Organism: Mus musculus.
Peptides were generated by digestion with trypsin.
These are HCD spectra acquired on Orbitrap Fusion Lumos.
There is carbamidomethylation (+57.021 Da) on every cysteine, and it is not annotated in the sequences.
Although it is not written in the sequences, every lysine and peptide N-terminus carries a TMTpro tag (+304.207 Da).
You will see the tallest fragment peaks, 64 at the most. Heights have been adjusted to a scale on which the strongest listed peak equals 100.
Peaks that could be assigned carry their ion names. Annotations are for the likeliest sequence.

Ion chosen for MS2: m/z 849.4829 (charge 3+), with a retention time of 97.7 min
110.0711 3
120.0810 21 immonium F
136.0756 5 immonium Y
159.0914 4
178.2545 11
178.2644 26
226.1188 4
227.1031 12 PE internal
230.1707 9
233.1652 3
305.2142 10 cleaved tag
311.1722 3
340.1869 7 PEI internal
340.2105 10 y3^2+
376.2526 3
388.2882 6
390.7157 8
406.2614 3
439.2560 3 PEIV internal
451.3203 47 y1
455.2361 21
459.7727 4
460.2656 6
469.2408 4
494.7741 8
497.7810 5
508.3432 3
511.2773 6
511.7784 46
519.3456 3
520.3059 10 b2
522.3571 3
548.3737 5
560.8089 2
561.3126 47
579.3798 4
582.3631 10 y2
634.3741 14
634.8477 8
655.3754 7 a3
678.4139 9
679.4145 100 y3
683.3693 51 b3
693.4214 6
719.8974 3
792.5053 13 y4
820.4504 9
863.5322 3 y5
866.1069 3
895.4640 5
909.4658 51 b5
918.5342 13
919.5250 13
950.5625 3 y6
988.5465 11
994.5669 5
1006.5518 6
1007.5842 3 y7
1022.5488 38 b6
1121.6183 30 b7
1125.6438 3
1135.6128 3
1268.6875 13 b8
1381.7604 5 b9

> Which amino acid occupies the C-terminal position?
The residue is lysine (K).

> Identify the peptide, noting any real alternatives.
SQYPEIVFLGTGSAIPMK - firm
Another precursor seems to contribute: TIDWVSFVEVM(+15.99)PQNQK (3+), giving 519.3456 = b2, 579.3798 = y2, 634.3741 = b3, 693.4214 = y3, 820.4504 = b4, 918.5342 = y5, 919.5250 = b5, 1006.5518 = b6